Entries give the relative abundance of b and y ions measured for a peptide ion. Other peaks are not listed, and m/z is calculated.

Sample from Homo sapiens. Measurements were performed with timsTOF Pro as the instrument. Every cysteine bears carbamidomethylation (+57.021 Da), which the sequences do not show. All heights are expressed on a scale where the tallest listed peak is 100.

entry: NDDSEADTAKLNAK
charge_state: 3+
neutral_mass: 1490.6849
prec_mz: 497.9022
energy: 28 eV
ms2:
  230.077: 66  # b2
  287.190: 63  # y5++
  373.232: 100  # y7++
  430.745: 64  # y8++
  445.277: 10  # y4
  466.264: 4  # y9++
  530.785: 49  # y10++
  573.372: 29  # y5
  574.301: 56  # y11++
  644.409: 44  # y6
  745.457: 17  # y7
  860.484: 11  # y8
  931.521: 35  # y9

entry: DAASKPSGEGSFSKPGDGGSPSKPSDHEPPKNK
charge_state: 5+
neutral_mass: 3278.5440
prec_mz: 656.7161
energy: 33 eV
ms2:
  389.251: 67  # y3
  486.303: 69  # y4
  567.757: 78  # b12++
  583.356: 73  # y5
  657.320: 83  # b7
  714.342: 71  # b8
  843.384: 23  # b9
  900.406: 97  # b10
  917.440: 43  # y18++
  965.966: 100  # y19++
  1134.506: 10  # b12

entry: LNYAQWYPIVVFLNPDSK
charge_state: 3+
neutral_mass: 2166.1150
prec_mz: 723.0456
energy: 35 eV
ms2:
  228.134: 6  # b2
  234.145: 16  # y2
  349.172: 12  # y3
  391.198: 23  # b3
  410.714: 10  # y7++
  446.225: 87  # y4
  460.248: 11  # y8++
  462.235: 14  # b4
  509.782: 7  # y9++
  560.267: 100  # y5
  590.293: 24  # b5
  614.850: 17  # y11++
  673.352: 72  # y6
  696.382: 9  # y12++
  776.373: 56  # b6
  789.422: 6  # y13++
  820.420: 78  # y7
  919.488: 65  # y8
  939.436: 59  # b7
  1018.557: 32  # y9
  1036.489: 9  # b8
  1131.641: 13  # y10
  1149.573: 12  # b9
  1228.694: 9  # y11
  1248.641: 4  # b10
  1391.757: 4  # y12

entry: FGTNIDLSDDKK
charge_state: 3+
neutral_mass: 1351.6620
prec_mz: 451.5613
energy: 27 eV
ms2:
  205.097: 10  # b2
  275.208: 44  # y2
  296.650: 24  # y5++
  306.145: 22  # b3
  390.235: 51  # y3
  420.188: 27  # b4
  505.262: 100  # y4
  533.272: 20  # b5
  592.294: 76  # y5
  648.299: 19  # b6
  705.378: 38  # y6
  820.405: 58  # y7
  848.415: 11  # b8
  933.489: 42  # y8

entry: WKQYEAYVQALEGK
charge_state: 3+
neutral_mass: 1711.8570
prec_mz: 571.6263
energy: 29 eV
ms2:
  204.134: 25  # y2
  323.182: 33  # y6++
  333.177: 40  # y3
  403.695: 73  # b6++
  443.240: 32  # b3
  446.261: 30  # y4
  454.248: 42  # y8++
  485.227: 10  # b7++
  517.298: 100  # y5
  606.303: 37  # b4
  634.309: 31  # b10++
  645.357: 54  # y6
  735.346: 40  # b5
  744.425: 18  # y7
  763.896: 36  # y13++
  806.383: 32  # b6
  907.488: 37  # y8
  969.446: 44  # b7
  978.525: 21  # y9
  1068.515: 18  # b8

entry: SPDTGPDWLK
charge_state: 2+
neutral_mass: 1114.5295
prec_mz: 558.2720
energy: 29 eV
ms2:
  260.197: 41  # y2
  300.119: 81  # b3
  401.167: 54  # b4
  446.276: 27  # y3
  458.188: 32  # b5
  561.303: 23  # y4
  658.356: 38  # y5
  670.268: 62  # b7
  715.377: 100  # y6
  816.425: 45  # y7
  856.347: 30  # b8
  931.452: 44  # y8

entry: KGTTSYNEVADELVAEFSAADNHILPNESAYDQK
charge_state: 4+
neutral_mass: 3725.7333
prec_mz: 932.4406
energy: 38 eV
ms2:
  475.251: 26  # b5
  490.738: 46  # b9++
  526.238: 68  # y9++
  526.256: 49  # b10++
  553.262: 47  # y4
  583.770: 59  # b11++
  624.299: 31  # y5
  648.291: 42  # b12++
  704.833: 78  # b13++
  711.331: 27  # y6
  752.357: 29  # b7
  754.367: 63  # b14++
  764.873: 44  # y13++
  789.886: 100  # b15++
  840.373: 32  # y7
  857.905: 45  # y15++
  881.400: 76  # b8
  893.424: 65  # y16++
  927.941: 43  # b17++
  936.940: 38  # y17++
  980.468: 6  # b9
  1010.474: 86  # y18++
  1051.469: 23  # y9
  1051.505: 11  # b10
  1074.995: 26  # y19++
  1110.514: 77  # y20++
  1160.048: 38  # y21++
  1164.553: 38  # y10
  1166.532: 36  # b11
  1216.590: 62  # y22++
  1295.575: 26  # b12
  1408.659: 46  # b13

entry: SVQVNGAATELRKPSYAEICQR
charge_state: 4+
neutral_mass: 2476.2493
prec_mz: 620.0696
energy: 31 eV
ms2:
  315.166: 47  # b3
  463.208: 28  # y3
  576.292: 50  # y4
  626.311: 35  # y10++
  704.362: 53  # y11++
  705.335: 42  # y5
  727.373: 50  # b8
  760.904: 42  # y12++
  776.372: 67  # y6
  875.949: 32  # y14++
  911.467: 45  # y15++
  939.435: 27  # y7
  946.986: 100  # y16++
  975.497: 60  # y17++
  1032.518: 77  # y18++
  1123.520: 40  # y9
  1251.615: 40  # y10

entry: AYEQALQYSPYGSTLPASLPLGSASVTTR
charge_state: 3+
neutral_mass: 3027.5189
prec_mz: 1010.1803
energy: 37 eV
ms2:
  492.209: 6  # b4
  494.775: 29  # y10++
  563.246: 45  # b5
  678.878: 67  # y14++
  721.384: 33  # y7
  778.405: 38  # y8
  804.389: 68  # b7
  829.460: 100  # y17++
  891.489: 13  # y9
  967.452: 26  # b8
  988.542: 66  # y10
  1031.544: 59  # y21++
  1054.484: 14  # b9
  1188.658: 36  # y12
  1356.748: 14  # y14

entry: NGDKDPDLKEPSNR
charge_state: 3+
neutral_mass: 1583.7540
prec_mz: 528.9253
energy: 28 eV
ms2:
  237.127: 59  # y4++
  287.099: 86  # b3
  289.162: 46  # y2
  422.238: 81  # y7++
  473.247: 78  # y4
  479.751: 74  # y8++
  528.278: 53  # y9++
  530.221: 54  # b5
  585.791: 40  # y10++
  602.289: 74  # y5
  707.352: 100  # y12++
  730.384: 39  # y6
  735.863: 57  # y13++
  742.300: 82  # b7
  855.384: 84  # b8
  958.495: 7  # y8